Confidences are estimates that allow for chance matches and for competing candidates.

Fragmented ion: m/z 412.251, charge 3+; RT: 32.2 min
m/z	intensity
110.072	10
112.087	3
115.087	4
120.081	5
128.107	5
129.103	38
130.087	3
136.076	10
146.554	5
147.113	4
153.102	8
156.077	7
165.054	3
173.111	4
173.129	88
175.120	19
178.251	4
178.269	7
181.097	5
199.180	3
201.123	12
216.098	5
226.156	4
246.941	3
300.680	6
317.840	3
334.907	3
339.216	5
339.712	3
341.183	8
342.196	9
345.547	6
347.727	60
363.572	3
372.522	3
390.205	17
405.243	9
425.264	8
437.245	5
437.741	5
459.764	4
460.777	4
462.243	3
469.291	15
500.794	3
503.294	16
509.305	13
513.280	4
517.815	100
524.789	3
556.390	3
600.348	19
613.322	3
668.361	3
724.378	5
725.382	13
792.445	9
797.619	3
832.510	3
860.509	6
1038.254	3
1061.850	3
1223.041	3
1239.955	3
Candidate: TVPKDLRHLR
Match confidence: firm
Modified residues: none
Theoretical neutral mass: 1233.7306 Da
Intensity explained: 57%
Cleavages seen: 6 of 9
Neutral mass: 1233.731 Da
Annotated peaks:
110.072	10	H immonium
112.087	3	R-NH3 immonium
115.087	4	unassigned
120.081	5	unassigned
128.107	5	unassigned
129.103	38	unassigned
130.087	3	unassigned
136.076	10	unassigned
146.554	5	unassigned
147.113	4	unassigned
153.102	8	unassigned
156.077	7	unassigned
165.054	3	unassigned
173.111	4	unassigned
173.129	88	a2+
175.120	19	y1+
178.251	4	unassigned
178.269	7	unassigned
181.097	5	unassigned
199.180	3	unassigned
201.123	12	b2+
216.098	5	unassigned
226.156	4	int. PK
246.941	3	unassigned
300.680	6	unassigned
317.840	3	unassigned
334.907	3	unassigned
339.216	5	y5-NH3++
339.712	3	unassigned
341.183	8	int. PKD
342.196	9	unassigned
345.547	6	y8+++
347.727	60	y5++
363.572	3	unassigned
372.522	3	unassigned
390.205	17	unassigned
405.243	9	y6++
425.264	8	y3+
437.245	5	unassigned
437.741	5	unassigned
459.764	4	unassigned
460.777	4	y7-NH3++
462.243	3	unassigned
469.291	15	y7++
500.794	3	unassigned
503.294	16	unassigned
509.305	13	y8-NH3++
513.280	4	unassigned
517.815	100	y8++
524.789	3	unassigned
556.390	3	unassigned
600.348	19	unassigned
613.322	3	unassigned
668.361	3	unassigned
724.378	5	unassigned
725.382	13	unassigned
792.445	9	y6-NH3+
797.619	3	unassigned
832.510	3	unassigned
860.509	6	unassigned
1038.254	3	unassigned
1061.850	3	unassigned
1223.041	3	unassigned
1239.955	3	unassigned

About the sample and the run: The sample analysed here came from Homo sapiens. Sample details: clinical group: acute myeloid leukemia; extract: HLA-bound peptides (immunoprecipitation). Digestion: none; peptides measured without protease treatment. Fragmented using HCD.